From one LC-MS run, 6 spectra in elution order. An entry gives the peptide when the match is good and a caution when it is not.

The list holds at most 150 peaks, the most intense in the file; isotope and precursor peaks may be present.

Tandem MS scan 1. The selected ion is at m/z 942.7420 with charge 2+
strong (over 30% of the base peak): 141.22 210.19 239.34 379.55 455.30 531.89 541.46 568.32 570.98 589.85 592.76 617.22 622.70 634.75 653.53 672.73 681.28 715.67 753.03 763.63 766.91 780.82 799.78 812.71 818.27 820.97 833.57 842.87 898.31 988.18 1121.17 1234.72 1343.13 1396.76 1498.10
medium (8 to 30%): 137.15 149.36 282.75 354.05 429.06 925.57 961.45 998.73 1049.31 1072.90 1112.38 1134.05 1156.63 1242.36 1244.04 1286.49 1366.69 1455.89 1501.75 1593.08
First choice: not identified

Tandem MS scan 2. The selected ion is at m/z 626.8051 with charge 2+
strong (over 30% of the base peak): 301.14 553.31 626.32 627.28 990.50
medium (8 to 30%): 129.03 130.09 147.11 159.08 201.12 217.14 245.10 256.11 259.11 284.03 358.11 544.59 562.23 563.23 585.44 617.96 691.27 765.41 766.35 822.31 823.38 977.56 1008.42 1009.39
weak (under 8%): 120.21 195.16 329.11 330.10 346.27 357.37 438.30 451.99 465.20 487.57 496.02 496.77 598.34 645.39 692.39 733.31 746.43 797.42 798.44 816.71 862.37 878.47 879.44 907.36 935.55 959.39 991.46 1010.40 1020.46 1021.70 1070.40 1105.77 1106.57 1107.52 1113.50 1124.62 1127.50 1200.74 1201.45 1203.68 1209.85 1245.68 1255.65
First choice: FPWMDTEKAK
Probability: 90%
Modifications: none | Calculated mass: 1251.5958 Da
Peaks accounted for:
m/z 129.03: y1-H2O
m/z 147.11: y1
m/z 159.08: immonium W
m/z 201.12: y2-NH3
m/z 217.14: a2
m/z 245.10: b2
m/z 329.11: y3-NH3
m/z 553.31: y9^2
m/z 562.23: b4
m/z 617.96: precursor-H2O^2
m/z 691.27: y6
m/z 822.31: y7
m/z 823.38: y7+i
m/z 907.36: b7
m/z 1008.42: y8
m/z 1009.39: y8+i
m/z 1106.57: b9
m/z 1107.52: b9+i

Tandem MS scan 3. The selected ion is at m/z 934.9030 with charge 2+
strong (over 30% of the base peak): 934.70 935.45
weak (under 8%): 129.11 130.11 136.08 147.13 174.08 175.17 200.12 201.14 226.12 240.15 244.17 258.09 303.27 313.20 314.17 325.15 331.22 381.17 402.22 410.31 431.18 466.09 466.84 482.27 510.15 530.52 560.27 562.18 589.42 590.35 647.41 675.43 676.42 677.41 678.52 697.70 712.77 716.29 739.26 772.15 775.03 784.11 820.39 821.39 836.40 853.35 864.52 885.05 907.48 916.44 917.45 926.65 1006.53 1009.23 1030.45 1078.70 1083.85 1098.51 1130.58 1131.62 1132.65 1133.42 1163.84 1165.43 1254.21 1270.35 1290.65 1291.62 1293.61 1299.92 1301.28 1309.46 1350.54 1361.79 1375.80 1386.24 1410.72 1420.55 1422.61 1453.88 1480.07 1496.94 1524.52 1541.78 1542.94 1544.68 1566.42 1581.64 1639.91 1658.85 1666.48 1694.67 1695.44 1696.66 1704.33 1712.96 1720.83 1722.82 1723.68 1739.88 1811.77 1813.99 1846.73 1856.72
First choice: (ac)-MEQMEMDESRGGTGLR
Probability: 95%
Modifications: acetylation on the N-terminus | Calculated mass: 1867.7863 Da
Peaks accounted for:
m/z 174.08: b1
m/z 175.17: y1
m/z 303.27: b2
m/z 402.22: y8^2
m/z 431.18: b3
m/z 466.84: y9^2
m/z 560.27: y6
m/z 562.18: b4
m/z 716.29: y7
m/z 784.11: y14^2
m/z 1030.45: y10-NH3
m/z 1290.65: y12-NH3
m/z 1309.46: b10
m/z 1420.55: y13-H2O
m/z 1524.52: b13
m/z 1581.64: b14
m/z 1694.67: b15

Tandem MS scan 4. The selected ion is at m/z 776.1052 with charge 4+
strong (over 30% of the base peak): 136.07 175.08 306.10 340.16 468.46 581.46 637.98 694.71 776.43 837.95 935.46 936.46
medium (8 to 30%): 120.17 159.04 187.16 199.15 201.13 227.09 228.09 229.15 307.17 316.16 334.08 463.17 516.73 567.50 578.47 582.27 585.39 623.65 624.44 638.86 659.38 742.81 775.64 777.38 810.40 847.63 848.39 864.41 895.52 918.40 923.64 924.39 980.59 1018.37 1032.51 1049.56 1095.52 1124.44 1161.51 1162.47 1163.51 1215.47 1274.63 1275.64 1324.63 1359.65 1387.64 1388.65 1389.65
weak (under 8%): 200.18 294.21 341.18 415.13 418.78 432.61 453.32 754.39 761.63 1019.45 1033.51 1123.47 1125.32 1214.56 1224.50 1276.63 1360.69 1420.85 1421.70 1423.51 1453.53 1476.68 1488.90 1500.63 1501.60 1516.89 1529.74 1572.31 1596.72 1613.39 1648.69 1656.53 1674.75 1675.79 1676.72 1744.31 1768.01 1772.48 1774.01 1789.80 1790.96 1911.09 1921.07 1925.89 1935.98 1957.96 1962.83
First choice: not identified

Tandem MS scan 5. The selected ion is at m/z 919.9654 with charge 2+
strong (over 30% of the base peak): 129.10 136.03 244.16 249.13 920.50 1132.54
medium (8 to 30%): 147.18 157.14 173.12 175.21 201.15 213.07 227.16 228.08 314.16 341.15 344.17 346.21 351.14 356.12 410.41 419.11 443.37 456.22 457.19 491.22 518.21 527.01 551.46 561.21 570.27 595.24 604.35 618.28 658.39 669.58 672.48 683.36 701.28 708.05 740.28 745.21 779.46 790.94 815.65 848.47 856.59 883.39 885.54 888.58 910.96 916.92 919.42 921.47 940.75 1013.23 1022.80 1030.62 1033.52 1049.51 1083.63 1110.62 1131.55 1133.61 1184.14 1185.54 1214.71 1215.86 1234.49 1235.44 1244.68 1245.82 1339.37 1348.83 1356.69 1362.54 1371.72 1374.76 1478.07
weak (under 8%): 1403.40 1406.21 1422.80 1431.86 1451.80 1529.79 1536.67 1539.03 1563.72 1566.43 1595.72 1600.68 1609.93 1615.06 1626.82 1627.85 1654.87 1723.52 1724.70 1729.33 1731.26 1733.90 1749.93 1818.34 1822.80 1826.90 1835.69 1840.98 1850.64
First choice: SSAGYEITFSLLNPDPK
Probability: 99%
Modifications: none | Calculated mass: 1837.9098 Da
Peaks accounted for:
m/z 129.10: y1-H2O
m/z 136.03: immonium Y
m/z 147.18: y1
m/z 157.14: b2-H2O
m/z 175.21: b2
m/z 228.08: b3-H2O
m/z 244.16: y2
m/z 456.22: y4
m/z 570.27: y5
m/z 595.24: b6
m/z 683.36: y6
m/z 779.46: y7-NH3
m/z 883.39: y8
m/z 910.96: precursor-H2O^2
m/z 1030.62: y9
m/z 1131.55: y10
m/z 1244.68: y11
m/z 1245.82: y11+i
m/z 1356.69: y12-NH3
m/z 1536.67: y13
m/z 1595.72: b15
m/z 1733.90: y16-H2O

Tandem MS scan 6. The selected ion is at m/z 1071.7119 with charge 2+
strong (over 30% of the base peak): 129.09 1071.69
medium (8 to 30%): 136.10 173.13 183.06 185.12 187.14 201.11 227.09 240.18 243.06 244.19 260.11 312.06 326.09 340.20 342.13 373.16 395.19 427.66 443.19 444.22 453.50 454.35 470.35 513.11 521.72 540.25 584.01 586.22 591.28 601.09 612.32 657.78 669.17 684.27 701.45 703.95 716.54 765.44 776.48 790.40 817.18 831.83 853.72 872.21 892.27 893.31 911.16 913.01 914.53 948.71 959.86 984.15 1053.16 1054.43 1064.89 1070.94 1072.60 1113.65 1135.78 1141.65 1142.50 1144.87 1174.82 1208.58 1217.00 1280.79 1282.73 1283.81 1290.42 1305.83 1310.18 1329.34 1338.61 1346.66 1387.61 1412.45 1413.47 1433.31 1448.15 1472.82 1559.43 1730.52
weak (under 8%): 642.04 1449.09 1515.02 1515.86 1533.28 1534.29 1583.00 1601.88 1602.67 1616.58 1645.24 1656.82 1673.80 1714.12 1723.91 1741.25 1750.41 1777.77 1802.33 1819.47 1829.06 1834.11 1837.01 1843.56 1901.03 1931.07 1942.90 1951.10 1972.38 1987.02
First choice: no peptide assigned

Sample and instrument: The origin of the sample is Xenopus laevis. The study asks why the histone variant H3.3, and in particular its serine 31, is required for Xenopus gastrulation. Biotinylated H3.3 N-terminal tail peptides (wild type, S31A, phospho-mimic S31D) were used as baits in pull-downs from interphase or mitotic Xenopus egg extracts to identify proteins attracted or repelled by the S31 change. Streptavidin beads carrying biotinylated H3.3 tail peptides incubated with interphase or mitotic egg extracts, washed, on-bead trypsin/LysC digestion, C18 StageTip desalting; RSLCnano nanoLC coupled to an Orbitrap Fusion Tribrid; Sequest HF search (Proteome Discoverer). Digested with trypsin. MS/MS fragmentation: HCD. Fragment tolerance: 0.5 m/z.